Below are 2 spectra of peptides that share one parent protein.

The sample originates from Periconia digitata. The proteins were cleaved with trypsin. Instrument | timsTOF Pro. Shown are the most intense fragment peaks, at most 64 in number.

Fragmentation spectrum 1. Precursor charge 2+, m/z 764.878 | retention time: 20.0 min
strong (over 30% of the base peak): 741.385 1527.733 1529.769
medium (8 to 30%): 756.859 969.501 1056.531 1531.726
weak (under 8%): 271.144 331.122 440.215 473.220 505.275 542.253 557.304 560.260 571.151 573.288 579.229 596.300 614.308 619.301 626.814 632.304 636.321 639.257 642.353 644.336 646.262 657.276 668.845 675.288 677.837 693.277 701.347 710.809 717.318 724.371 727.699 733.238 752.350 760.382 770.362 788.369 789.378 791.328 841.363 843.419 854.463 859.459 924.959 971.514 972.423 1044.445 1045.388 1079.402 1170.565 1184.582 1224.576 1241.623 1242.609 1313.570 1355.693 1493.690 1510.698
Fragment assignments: 557.30 y5+; 644.34 y6+ +S; 741.39 y7+ +P; 854.46 y8+ +L; 969.50 y9+ +D; 1056.53 y10+ +S; 1184.58 y11+ +Q; 1241.62 y12+ +G; 560.26 b6+; 675.29 b7+ +D; 788.37 b8+ +L; 1170.57 b12+; 724.37 y7-NH3+; 1224.58 y12-NH3+; 668.85 y13-H2O++; 542.25 b6-H2O+; 657.28 b7-H2O+; 770.36 b8-H2O+; 760.38 a8+; 331.12 QSD internal
Candidate sequences:
1. SSIGQSDLPSPTSPR (near certain, 99%)

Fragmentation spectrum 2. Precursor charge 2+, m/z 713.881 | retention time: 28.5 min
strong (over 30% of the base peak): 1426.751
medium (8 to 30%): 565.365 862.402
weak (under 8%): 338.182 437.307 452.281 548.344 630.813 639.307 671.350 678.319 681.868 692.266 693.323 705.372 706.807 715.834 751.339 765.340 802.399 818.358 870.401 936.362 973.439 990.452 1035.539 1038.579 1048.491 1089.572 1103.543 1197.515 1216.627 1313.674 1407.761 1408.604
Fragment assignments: 338.18 y2+ +YR; 678.32 y5+ +QPD; 765.34 y6+ +S; 862.40 y7+ +P; 990.45 y8+ +Q; 1103.54 y9+ +L; 1216.63 y10+ +L; 1313.67 y11+ +P; 437.31 b4+; 565.37 b5+ +Q; 1089.57 b10+; 973.44 y8-NH3+; 548.34 b5-NH3+; 705.37 precursor-NH3++; 1426.75 precursor+; 452.28 PLLQ internal
Candidate sequences:
1. LPLLQPSQPDYR (near certain, 99%)

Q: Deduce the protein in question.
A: Uncharacterized protein (PDIGIT_LOCUS8735, A0A9W4UGP6).